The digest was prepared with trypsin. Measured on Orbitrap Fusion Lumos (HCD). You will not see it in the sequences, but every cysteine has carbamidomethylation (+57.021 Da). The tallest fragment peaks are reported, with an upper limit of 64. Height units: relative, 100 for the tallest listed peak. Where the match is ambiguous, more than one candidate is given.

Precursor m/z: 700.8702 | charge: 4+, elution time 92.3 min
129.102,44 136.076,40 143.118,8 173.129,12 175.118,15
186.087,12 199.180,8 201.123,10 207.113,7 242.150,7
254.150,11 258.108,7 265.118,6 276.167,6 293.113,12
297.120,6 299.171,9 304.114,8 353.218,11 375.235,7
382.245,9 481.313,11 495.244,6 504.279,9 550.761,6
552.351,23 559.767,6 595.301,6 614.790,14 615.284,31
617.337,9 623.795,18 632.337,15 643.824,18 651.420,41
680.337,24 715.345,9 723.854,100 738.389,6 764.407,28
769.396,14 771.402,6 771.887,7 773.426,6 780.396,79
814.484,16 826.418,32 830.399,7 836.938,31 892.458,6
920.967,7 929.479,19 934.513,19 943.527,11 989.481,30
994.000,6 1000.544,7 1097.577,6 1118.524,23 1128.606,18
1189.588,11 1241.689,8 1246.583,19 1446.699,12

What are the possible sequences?
- GLKPGVVYEGQLISIQQ(deam)YGHQEVTR (prob. 99%)

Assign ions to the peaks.
136.076	imm Y
143.118	a2
173.129	internal-IS-CO
175.118	y1
186.087	internal-GQ
201.123	internal-IS
242.150	internal-QL
254.150	internal-PGV
258.108	internal-QQ(deam)
265.118	internal-YE-CO
276.167	y2
293.113	internal-YE
299.171	internal-GQL
353.218	internal-PGVV
375.235	y3
382.245	internal-KPGV
495.244	y8++
504.279	y4
550.761	y9-H2O++
552.351	b6
559.767	y9++
614.790	y10-H2O++
615.284	y10-NH3++
623.795	y10++
632.337	y5
651.420	b7
680.337	y11++
715.345	y12-NH3++
723.854	y12++
769.396	y6
771.887	y13-NH3++
780.396	y13++
814.484	b8
826.418	y7
836.938	y14++
892.458	y15-NH3++
920.967	y16-NH3++
929.479	y16++
943.527	b9
989.481	y8
994.000	y17++
1000.544	b10
1118.524	y9
1128.606	b11
1241.689	b12
1246.583	y10
1446.699	y12

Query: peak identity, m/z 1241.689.
The ion b12 accounts for m/z 1241.689: the first 12 residues (GLKPGVVYEGQL), charge 1+.

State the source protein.
Fibronectin (FN1, P02751), residues 670 to 694.

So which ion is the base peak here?
m/z 723.854 corresponds to y12++, i.e. the last 12 residues (SIQQYGHQEVTR), charge 2+.